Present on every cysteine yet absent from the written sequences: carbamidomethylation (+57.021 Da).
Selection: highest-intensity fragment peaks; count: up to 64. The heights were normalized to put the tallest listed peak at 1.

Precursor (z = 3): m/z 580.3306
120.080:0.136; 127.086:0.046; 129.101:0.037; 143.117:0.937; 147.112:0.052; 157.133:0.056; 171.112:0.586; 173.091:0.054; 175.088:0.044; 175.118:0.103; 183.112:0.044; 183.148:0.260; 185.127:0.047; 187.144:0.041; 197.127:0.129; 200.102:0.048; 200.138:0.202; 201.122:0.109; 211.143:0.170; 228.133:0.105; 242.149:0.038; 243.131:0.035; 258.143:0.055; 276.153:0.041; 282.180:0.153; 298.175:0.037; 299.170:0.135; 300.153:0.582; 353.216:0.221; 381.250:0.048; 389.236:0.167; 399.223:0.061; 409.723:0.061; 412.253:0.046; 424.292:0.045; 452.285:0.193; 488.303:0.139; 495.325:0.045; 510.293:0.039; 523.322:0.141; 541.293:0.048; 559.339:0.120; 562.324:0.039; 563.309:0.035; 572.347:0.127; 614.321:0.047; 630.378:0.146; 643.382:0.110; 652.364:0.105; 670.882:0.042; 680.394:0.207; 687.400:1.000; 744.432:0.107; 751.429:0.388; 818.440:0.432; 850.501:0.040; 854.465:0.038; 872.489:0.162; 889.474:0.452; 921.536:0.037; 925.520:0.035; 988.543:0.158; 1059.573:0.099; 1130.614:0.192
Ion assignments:
147.11	y1+
276.15	y2+
389.24	y3+
488.30	y4+
559.34	y5+
630.38	y6+
687.40	y7+
818.44	y8+
409.72	y8++
889.47	y9+
988.54	y10+
1059.57	y11+
1130.61	y12+
670.88	y14++
171.11	b2+
300.15	b3+
399.22	b4+
680.39	b7+
751.43	b8+
850.50	b9+
921.54	b10+
129.10	y1-H2O+
258.14	y2-H2O+
143.12	a2+
157.13	int IA-CO
183.15	int PI-CO
185.13	int IA
197.13	int VP
200.10	int GAA
211.14	int PI
242.15	int AAV
243.13	int IE
282.18	int PIA
299.17	int GAAV
353.22	int PIAA
381.25	int VPIA
452.29	int PIAAV
523.32	int PIAAVA
Peptide candidates:
#1 GIEVPIAAVAMGAAVIEK, very strong
Modified residues: none
Matched intensity: 80%
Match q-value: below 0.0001
Precursor neutral mass: 1737.970 Da
Residues whose order the peaks leave open: G1-I2, P5-I6

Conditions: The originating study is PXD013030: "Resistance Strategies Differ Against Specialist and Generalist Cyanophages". Recorded for this sample: organism: Synechococcus; treatment: cyanophage infection. Proteins were proteolysed with trypsin. Recorded with HCD fragmentation (instrument: Q Exactive).